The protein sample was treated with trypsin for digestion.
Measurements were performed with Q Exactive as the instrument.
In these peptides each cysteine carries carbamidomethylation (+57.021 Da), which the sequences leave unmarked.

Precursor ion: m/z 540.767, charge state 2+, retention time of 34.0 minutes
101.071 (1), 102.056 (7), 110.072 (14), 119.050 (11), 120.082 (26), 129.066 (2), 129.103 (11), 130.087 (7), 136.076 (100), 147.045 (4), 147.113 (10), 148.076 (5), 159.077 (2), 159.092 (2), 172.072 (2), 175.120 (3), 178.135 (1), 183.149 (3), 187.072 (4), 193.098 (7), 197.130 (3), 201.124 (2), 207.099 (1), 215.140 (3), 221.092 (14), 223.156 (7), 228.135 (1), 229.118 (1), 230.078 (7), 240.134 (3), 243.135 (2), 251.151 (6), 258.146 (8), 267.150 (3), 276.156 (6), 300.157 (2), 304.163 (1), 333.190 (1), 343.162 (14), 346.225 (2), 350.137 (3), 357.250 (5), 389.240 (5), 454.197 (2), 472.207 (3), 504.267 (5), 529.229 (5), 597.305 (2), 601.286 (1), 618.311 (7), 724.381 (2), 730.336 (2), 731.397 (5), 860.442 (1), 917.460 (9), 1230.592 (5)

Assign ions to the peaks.
147.113  y1+ +K
276.156  y2+ +E
389.240  y3+ +I
504.267  y4+ +D
618.311  y5+ +N
731.397  y6+ +I
860.442  y7+ +E
917.460  y8+ +G
221.092  b2+ +YG
350.137  b3+ +E
129.103  y1-H2O+
130.087  y1-NH3+
258.146  y2-H2O+
601.286  y5-NH3+
193.098  a2+
159.077  int. GE-CO
187.072  int. GE
201.124  int. DI-CO
215.140  int. EI-CO
228.135  int. IN
229.118  int. DI
230.078  int. ND
243.135  int. EI
300.157  int. GEI
343.162  int. IND
472.207  int. EIND
102.056  imm E
136.076  imm Y

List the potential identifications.
YGEINDIEK
Match confidence: 0.99
Not ruled out: none found

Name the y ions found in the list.
y1, y2, y3, y4, y5, y6, y7 and y8.

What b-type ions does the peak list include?
b2 and b3.

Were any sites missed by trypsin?
Zero.

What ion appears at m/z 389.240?
At m/z 389.240: y3+, corresponding to the last 3 residues (IEK), charge 1+.